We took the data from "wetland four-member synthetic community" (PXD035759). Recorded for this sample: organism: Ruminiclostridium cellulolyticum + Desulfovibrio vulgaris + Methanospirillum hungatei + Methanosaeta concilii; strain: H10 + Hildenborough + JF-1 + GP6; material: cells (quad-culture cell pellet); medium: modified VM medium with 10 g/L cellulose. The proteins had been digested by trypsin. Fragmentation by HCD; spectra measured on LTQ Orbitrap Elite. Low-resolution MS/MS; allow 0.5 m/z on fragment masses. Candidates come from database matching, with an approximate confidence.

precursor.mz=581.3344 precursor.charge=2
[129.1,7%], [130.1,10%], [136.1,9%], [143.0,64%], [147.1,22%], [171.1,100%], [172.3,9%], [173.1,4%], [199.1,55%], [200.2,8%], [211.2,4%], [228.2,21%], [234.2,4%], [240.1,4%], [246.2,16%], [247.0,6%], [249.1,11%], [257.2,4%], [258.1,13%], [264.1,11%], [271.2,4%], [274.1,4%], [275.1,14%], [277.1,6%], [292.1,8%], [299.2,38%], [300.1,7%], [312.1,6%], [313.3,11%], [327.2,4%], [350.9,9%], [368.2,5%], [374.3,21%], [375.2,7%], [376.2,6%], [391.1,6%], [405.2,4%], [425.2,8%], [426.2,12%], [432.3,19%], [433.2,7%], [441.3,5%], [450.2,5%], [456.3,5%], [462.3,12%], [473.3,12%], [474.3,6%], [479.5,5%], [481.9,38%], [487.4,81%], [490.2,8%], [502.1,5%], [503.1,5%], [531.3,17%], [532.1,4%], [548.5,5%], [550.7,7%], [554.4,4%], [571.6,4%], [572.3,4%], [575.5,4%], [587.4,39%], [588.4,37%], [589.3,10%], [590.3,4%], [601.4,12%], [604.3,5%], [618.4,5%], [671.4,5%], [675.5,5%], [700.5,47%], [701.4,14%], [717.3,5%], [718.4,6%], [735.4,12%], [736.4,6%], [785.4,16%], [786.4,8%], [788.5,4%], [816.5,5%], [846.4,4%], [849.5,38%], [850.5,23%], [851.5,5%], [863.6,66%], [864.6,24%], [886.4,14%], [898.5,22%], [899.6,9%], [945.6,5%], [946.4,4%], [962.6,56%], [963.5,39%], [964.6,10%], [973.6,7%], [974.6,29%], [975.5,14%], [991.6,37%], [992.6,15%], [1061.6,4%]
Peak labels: 171.1: b2+, 863.6: y7+, 143.0: a2+, 700.5: y6+, 587.4: y5+, 299.2: b3+, 991.6: y8+, 974.6: y8-NH3+, 864.6: y7+ iso1, 147.1: y1+, 374.3: y3+, 432.3: y7++, 992.6: y8+ iso1, 701.4: y6+ iso1, 975.5: y8-NH3+ iso1, 275.1: y2+, 258.1: y2-NH3+, 473.3: y4+, 462.3: b4+, 130.1: y1-NH3+, 136.1: imm(Y), 350.9: y6++, 375.2: y3+ iso1, 129.1: y1-H2O+, 973.6: y8-H2O+, 456.3: y4-NH3+, 671.4: b6-H2O+, 788.5: b7+, 257.2: y2-H2O+, 271.2: a3+, 575.5: b5+
Candidates:
1. AVQYINVVQK [0.99]
Modifications: none | Chemical formula: C53H88N14O15 | Precursor error: -1.0 ppm | Explained intensity: 45% | Bond coverage: 8 of 9 | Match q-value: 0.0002 | Source protein: Type 3a cellulose-binding domain protein (Ccel_1491, B8I218) | Organism: Ruminiclostridium cellulolyticum | Precursor neutral mass: 1160.654 Da | Order not shown by the fragments: A1-V2